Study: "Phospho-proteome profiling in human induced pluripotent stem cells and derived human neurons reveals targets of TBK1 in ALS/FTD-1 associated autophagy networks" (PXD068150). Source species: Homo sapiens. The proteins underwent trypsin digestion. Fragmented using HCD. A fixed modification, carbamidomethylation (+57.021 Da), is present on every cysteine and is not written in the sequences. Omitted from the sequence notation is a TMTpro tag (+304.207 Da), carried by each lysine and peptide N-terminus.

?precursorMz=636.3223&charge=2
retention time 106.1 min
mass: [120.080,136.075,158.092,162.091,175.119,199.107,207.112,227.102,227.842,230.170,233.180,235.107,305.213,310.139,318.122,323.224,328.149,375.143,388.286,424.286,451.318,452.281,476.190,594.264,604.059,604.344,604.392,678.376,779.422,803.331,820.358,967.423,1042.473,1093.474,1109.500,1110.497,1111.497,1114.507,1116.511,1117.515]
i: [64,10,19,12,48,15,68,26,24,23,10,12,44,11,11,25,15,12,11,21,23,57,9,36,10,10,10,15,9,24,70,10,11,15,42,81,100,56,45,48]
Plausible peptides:
  FPETTGCR (0.99)
Modifications: only the fixed ones
Formula: C48[13C]7H87N13[15N]2O17S
Calculated mass: 1270.6301 Da
Precursor mass error: -0.0 ppm
From protein: Aspartyl/asparaginyl beta-hydroxylase (ASPH, Q12797)
Location: 654-661
Residues whose order the peaks leave open: P2-E3, T5-C7
Fragment ions:
820.358,y7
120.080,Imm-F
452.281,b1
175.119,y1
305.213,whole tag
594.264,y5
803.331,y7-NH3
424.286,a1
158.092,y1-NH3
678.376,b3
328.149,int. PET
375.143,y3-NH3
310.139,int. PET-H2O
318.122,y2-NH3
476.190,y4-NH3
779.422,b4